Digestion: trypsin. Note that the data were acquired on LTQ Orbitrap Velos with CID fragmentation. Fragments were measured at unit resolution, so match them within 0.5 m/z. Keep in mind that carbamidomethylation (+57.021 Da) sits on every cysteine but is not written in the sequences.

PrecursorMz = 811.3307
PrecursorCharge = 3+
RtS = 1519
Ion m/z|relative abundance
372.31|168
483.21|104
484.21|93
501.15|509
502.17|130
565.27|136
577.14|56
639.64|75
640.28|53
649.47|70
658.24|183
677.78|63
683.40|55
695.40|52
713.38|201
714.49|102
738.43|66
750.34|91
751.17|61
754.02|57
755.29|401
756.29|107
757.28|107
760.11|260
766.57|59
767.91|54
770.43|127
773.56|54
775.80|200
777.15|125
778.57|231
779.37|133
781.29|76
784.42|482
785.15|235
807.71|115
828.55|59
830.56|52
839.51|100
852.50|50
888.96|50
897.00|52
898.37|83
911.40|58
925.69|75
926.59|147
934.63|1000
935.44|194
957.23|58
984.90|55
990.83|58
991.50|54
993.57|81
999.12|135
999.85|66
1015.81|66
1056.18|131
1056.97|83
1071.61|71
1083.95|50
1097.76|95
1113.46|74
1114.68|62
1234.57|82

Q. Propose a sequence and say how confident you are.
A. CCYRDGVCYHQRPDENM(+15.99)R
Est. probability: 0.99

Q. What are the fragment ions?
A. 565.27 is y4, 640.28 is b4, 750.34 is b11++, 755.29 is b5, 756.29 is b5 isotope, 777.15 is y6, 828.55 is b12++, 839.51 is y13++, 897.00 is y14++, 911.40 is b7, 934.63 is b14++, 999.12 is b15++, 1056.18 is b16++, 1234.57 is b9

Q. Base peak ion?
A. The peak at m/z 934.63 comes from b14++, that is, the first 14 residues (CCYRDGVCYHQRPD), charge 2+.

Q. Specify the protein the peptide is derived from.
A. Transmembrane protein 190 (TMEM190, A0A8D1UJD2), residues 60 to 77 (shared; other genes: 1).

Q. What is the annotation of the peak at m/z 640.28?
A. Peak at m/z 640.28, assigned b4: the first 4 residues (CCYR), charge 1+.